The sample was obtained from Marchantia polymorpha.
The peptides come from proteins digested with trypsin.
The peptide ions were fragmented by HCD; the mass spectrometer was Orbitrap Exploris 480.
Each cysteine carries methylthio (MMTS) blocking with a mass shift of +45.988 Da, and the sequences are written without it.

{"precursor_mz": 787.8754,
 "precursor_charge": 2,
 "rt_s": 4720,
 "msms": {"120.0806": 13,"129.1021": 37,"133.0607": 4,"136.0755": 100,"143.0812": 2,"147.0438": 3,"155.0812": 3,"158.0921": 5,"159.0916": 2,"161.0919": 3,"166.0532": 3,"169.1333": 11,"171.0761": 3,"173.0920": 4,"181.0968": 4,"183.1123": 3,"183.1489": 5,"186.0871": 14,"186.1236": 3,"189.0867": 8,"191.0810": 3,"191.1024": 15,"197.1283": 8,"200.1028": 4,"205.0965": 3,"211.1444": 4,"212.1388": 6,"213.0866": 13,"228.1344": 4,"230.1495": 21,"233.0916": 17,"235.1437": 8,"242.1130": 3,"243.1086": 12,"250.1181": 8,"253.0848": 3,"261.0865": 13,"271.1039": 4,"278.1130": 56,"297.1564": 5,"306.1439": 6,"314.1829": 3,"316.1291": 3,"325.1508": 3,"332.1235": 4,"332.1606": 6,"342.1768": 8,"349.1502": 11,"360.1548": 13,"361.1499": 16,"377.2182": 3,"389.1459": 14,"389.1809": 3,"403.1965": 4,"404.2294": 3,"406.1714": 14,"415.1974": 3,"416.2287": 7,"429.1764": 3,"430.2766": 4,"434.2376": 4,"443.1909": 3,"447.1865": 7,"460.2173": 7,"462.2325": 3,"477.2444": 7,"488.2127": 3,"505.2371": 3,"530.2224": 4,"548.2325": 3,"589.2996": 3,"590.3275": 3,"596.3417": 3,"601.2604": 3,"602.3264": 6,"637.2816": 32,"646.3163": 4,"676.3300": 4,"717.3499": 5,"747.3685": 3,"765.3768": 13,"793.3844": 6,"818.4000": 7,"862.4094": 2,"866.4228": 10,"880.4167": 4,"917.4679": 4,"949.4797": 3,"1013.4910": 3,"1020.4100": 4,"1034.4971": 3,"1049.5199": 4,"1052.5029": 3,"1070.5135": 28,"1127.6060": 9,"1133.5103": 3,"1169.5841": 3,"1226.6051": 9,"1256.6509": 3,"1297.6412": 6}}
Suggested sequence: YNAGVGFTKPDFSTA - 0.99
Chemical formula: C72H103N17O23 | Monoisotopic mass: 1573.7413 Da | Backbone bonds with an ion: 9 of 14 | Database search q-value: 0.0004 | Precursor neutral mass: 1573.736 Da | Stretches of unproven order: Y1-N2, P10-S13, T14-A15
Annotated peaks: 120.0806 Imm-F, 136.0755 Imm-Y, 158.0921 NA-CO internal, 161.0919 ST-CO internal, 171.0761 ST-H2O internal, 173.0920 y2-H2O, 186.0871 NA internal, 189.0867 ST internal, 191.1024 y2, 205.0965 GF internal, 212.1388 TK-H2O internal, 213.0866 PD internal, 228.1344 AGV internal, 230.1495 TK internal, 243.1086 NAG internal, 250.1181 a2, 261.0865 b2-NH3, 278.1130 b2, 306.1439 GFT internal, 332.1235 b3-NH3, 342.1768 NAGV internal, 349.1502 b3, 360.1548 PDF internal, 377.2182 FTK internal, 389.1459 b4-NH3, 406.1714 b4, 434.2376 GFTK internal, 447.1865 PDFS internal, 477.2444 a5, 488.2127 b5-NH3, 505.2371 b5, 548.2325 PDFST internal, 637.2816 y6, 747.3685 y7-H2O, 765.3768 y7, 866.4228 y8, 1013.4910 y9, 1052.5029 y10-H2O, 1070.5135 y10, 1169.5841 y11, 1226.6051 y12